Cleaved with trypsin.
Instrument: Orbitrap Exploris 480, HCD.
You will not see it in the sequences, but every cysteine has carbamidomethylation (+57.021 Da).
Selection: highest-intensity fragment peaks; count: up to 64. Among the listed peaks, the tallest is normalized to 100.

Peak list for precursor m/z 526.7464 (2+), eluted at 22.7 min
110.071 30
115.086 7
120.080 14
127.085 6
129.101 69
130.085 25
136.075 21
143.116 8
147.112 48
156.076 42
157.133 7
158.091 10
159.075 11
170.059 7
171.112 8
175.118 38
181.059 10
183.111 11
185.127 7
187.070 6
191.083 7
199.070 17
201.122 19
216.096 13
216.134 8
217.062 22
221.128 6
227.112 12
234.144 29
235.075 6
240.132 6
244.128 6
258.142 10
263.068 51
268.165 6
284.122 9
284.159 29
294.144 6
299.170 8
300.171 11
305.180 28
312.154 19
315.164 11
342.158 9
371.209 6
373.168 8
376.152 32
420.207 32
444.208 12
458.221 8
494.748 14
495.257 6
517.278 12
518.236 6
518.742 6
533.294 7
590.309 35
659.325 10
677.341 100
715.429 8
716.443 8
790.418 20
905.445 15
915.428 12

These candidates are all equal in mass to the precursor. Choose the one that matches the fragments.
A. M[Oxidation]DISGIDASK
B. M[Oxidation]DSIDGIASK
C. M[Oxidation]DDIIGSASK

Chosen: A (M[Oxidation]DISGIDASK).

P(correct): 99%
What each peak is:
- y1-H2O, 129.101
- y1-NH3, 130.085
- int GI-CO, 143.116
- y1, 147.112
- int AS, 159.075
- int GI, 171.112
- int IS-H2O, 183.111
- int DA, 187.070
- b2-CH4SO, 199.070
- int IS, 201.122
- y2-H2O, 216.134
- y2, 234.144
- a2, 235.075
- y5-H2O++, 258.142
- b2, 263.068
- y3, 305.180
- b3-CH4SO, 312.154
- int DISG, 373.168
- b3, 376.152
- y4, 420.207
- parent-CH4SO++, 494.748
- parent-NH3++, 518.236
- parent-NH3++ isotope, 518.742
- y5, 533.294
- y6, 590.309
- y7-H2O, 659.325
- y7, 677.341
- y8, 790.418
- y9, 905.445